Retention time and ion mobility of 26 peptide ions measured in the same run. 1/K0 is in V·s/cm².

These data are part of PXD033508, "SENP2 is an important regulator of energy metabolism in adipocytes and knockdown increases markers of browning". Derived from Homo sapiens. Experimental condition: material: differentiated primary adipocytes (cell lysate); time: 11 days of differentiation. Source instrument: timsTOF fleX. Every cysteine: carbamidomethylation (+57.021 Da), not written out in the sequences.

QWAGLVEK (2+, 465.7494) RT 22.6 min; 1/K0 = 0.837
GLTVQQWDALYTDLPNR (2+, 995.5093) RT 58.3 min; 1/K0 = 1.127
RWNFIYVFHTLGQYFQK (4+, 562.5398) RT 79.1 min; 1/K0 = 0.788
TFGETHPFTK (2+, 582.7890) RT 10.2 min; 1/K0 = 0.876
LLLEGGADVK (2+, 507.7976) RT 25.0 min; 1/K0 = 0.830
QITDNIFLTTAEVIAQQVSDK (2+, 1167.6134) RT 80.5 min; 1/K0 = 1.300
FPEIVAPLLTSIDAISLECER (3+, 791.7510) RT 80.3 min; 1/K0 = 1.003
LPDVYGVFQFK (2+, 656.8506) RT 62.0 min; 1/K0 = 0.926
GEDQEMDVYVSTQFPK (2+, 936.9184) RT 41.6 min; 1/K0 = 1.067
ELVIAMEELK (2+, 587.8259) RT 46.4 min; 1/K0 = 0.884
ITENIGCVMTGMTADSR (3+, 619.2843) RT 40.9 min; 1/K0 = 0.884
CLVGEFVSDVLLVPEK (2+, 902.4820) RT 79.3 min; 1/K0 = 1.189
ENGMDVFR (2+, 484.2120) RT 23.5 min; 1/K0 = 0.797
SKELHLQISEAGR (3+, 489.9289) RT 11.3 min; 1/K0 = 0.748
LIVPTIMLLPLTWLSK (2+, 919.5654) RT 81.4 min; 1/K0 = 1.120
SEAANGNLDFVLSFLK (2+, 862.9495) RT 79.7 min; 1/K0 = 1.079
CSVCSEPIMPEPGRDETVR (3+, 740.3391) RT 21.5 min; 1/K0 = 0.860
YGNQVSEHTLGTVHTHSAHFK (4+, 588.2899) RT 7.5 min; 1/K0 = 0.821
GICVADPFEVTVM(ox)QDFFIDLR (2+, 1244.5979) RT 80.3 min; 1/K0 = 1.291
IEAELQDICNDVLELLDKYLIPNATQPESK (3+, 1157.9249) RT 81.1 min; 1/K0 = 1.091
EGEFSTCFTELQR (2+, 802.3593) RT 39.3 min; 1/K0 = 1.013
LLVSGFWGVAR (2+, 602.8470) RT 58.0 min; 1/K0 = 0.906
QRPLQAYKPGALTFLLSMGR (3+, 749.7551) RT 60.5 min; 1/K0 = 0.897
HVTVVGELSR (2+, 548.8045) RT 11.0 min; 1/K0 = 0.866
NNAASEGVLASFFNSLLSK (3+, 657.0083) RT 80.2 min; 1/K0 = 0.914
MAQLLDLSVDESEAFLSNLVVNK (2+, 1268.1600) RT 80.5 min; 1/K0 = 1.323